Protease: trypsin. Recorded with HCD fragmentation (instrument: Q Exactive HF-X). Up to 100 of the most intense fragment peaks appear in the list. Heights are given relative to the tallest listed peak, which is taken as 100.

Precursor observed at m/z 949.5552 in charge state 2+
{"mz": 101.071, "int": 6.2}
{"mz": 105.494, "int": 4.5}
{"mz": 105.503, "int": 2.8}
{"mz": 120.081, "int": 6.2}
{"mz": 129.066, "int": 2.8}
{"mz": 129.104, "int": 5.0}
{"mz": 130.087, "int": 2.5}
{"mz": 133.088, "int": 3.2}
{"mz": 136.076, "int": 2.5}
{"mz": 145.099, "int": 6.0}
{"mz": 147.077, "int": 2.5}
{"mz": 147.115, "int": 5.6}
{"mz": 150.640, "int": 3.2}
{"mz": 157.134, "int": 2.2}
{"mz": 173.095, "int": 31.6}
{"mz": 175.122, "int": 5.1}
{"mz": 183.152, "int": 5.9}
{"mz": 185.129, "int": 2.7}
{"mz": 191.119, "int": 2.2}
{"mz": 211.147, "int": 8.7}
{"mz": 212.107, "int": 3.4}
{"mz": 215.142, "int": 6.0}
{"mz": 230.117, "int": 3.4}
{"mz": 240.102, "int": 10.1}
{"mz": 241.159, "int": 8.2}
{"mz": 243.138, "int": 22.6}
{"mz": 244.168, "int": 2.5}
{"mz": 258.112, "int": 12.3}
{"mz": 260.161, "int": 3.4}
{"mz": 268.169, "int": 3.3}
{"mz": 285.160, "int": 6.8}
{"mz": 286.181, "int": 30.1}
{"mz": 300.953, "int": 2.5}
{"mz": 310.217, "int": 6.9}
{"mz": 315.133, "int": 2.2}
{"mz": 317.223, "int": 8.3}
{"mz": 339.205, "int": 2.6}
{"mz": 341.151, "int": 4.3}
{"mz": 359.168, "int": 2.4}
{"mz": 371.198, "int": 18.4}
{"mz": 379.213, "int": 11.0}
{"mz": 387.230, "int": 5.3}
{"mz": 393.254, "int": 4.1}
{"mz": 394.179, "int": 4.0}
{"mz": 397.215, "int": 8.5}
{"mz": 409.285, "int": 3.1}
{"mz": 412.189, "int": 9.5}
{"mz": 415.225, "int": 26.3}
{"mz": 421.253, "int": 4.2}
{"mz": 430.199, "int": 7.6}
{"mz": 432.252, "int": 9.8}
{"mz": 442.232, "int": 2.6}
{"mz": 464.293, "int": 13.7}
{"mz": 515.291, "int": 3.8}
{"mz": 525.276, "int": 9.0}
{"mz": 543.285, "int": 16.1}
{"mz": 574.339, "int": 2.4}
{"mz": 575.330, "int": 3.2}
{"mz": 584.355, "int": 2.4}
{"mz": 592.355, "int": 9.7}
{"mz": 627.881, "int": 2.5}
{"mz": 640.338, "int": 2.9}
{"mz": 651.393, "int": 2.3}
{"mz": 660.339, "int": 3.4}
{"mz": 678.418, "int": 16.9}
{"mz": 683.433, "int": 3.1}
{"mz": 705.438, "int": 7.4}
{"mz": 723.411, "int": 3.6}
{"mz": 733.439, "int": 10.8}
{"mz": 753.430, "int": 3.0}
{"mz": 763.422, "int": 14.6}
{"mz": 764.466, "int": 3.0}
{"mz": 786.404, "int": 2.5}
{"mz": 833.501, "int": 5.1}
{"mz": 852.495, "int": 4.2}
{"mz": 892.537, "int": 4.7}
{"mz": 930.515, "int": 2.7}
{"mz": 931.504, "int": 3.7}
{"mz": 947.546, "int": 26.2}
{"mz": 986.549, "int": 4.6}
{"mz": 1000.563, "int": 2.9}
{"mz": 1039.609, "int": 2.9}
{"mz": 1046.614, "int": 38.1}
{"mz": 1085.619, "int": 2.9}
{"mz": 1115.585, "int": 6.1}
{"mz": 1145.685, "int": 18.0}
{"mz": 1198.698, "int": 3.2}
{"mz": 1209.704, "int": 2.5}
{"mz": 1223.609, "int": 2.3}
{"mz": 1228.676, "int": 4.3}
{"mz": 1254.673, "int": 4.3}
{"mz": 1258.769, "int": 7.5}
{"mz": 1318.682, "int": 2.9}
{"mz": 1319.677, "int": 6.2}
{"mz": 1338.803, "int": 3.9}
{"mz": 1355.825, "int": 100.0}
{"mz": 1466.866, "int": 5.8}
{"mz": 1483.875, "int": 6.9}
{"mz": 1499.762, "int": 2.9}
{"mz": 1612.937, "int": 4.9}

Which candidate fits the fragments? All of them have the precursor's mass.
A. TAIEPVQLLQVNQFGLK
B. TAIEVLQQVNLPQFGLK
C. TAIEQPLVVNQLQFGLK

C, which is TAIEQPLVVNQLQFGLK. Compare the matched b and y ions: 11 for A, 10 for B and 20 for C.

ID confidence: 99%
What each peak is: y12 (1355.825), y9 (1046.614), b2 (173.095), b3 (286.181), b4 (415.225), y8 (947.546), internal IE (243.138), internal IEQ (371.198), y10 (1145.685), y12^2+ (678.418), b5 (543.285), y4 (464.293), internal EQ (258.112), internal EQ-H2O (240.102), y5 (592.355), b5-H2O (525.276), internal PL (211.147), b4-H2O (397.215), y3 (317.223), y11 (1258.769), y6 (705.438), y13 (1483.875), internal PLV (310.217), imm F (120.081), imm Q (101.071), internal IE-CO (215.142), a2 (145.099), internal PL-CO (183.152), y13-NH3 (1466.866), y1 (147.115), a4 (387.230), y7 (833.501), y1-H2O (129.104), y14 (1612.937), b8 (852.495), y12-NH3 (1338.803), a5 (515.291), internal EQ-CO (230.117), b3-H2O (268.169), y5-NH3 (575.330), internal PLVV (409.285), b7 (753.430), b6 (640.338), y8-NH3 (930.515), internal AI (185.129), internal QPL (339.205), y1-NH3 (130.087), internal PLVVNQ (651.393), internal AI-CO (157.134)